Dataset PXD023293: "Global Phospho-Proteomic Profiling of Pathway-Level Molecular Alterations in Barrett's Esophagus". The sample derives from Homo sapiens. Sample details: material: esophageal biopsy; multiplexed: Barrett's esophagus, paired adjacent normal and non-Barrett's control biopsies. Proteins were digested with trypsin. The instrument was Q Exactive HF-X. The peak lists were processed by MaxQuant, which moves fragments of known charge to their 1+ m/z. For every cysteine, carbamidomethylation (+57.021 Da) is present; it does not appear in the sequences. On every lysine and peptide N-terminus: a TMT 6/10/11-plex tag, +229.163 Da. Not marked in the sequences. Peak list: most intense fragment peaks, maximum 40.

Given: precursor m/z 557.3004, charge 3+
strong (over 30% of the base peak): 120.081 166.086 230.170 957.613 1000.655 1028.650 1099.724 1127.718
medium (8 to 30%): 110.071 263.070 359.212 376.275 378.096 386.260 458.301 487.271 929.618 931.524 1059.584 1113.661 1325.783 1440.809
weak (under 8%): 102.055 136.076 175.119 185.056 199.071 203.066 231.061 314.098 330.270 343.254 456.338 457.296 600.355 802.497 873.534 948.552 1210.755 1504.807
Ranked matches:
#1 EQLKAVM(+15.99)DDF: 0.99
Chemical formula: C68[13C]8H122N14[15N]2O23S; Theoretical neutral mass: 1668.8799 Da; Share of listed intensity explained: 78%; Bonds covered: 7 of 9; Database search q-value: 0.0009; Protein: Albumin (ALB, P02768); Protein's organism: Homo sapiens; Observed mass: 1668.879 Da; Specificity: one end was not made by the enzyme; Order taken from the database: M7-D9
Peaks accounted for:
1028.65: b5
957.61: b4
120.08: imm F
230.17: whole tag
1127.72: b6
1099.72: a6
166.09: y1
1000.66: a5
929.62: a4
1440.81: b9-CH4SO
487.27: b2
263.07: internal M(+15.99)D
1325.78: b8-CH4SO
378.10: internal M(+15.99)DD
359.21: b1
1504.81: b9
231.06: internal DD
600.36: b3
1210.76: b7-CH4SO
203.07: internal DD-CO
102.06: imm E